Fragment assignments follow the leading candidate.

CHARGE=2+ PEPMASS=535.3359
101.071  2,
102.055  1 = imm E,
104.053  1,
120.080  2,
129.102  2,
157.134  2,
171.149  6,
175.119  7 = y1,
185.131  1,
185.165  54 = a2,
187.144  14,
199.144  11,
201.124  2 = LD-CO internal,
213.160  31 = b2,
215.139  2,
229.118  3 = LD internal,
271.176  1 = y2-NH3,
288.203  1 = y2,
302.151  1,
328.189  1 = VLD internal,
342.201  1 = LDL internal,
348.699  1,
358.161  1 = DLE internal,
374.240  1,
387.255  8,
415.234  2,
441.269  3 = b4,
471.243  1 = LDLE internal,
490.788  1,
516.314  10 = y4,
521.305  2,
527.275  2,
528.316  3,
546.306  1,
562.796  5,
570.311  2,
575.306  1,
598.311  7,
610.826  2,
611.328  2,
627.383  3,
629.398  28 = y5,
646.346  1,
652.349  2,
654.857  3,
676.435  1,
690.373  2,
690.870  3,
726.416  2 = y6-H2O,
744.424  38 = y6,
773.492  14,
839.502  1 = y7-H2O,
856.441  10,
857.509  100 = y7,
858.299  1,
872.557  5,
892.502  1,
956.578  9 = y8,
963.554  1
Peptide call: LVLDLEVLR
Conf.: secure, 99%
Modified residues: none; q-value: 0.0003; Species: Akkermansia muciniphila; Order not fixed by the main ion series: E6-V7
Probable second peptide in the scan: TIGFMFNLK (2+), giving 215.139: b2, 374.240: y3, 521.305: y4, 652.349: y5, 856.441: y7

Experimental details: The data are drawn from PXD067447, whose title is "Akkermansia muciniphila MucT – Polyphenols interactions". Species sampled: Akkermansia muciniphila ATCC BAA-835. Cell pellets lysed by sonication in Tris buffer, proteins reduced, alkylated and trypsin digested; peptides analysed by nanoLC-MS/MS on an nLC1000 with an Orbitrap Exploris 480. Conditions of this sample: strain: MucT (ATCC BAA-835); material: cells; medium: basal medium; treatment: vehicle control; time: 21 h. Proteins were digested with trypsin. Mass spectrometer: Orbitrap Exploris 480. Fragmentation method: HCD.